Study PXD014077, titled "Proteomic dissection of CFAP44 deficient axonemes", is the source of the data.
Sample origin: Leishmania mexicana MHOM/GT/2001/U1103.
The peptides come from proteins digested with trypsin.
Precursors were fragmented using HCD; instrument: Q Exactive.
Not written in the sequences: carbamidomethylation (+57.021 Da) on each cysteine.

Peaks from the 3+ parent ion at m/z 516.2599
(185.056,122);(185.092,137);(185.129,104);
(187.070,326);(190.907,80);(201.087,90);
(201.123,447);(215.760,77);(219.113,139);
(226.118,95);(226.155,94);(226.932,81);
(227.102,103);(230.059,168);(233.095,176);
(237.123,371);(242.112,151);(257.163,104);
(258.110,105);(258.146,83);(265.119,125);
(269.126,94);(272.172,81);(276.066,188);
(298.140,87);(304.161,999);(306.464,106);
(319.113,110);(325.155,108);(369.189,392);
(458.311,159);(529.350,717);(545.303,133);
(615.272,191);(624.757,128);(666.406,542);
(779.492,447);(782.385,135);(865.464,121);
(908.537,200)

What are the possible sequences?
1. CDVTYELHAAVLR, confident

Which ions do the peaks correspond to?
  276.066 b2
  458.311 y4
  529.350 y5
  666.406 y6
  779.492 y7
  908.537 y8

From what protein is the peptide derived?
Adenylosuccinate synthetase (LMXM_13_1190, E9APE3), residues 401 to 413.

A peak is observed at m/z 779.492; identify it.
The ion at m/z 779.492 is y7, corresponding to the last 7 residues (LHAAVLR), charge 1+.

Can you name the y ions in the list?
y4, y5, y6, y7 and y8.

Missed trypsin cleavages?
Count: 0.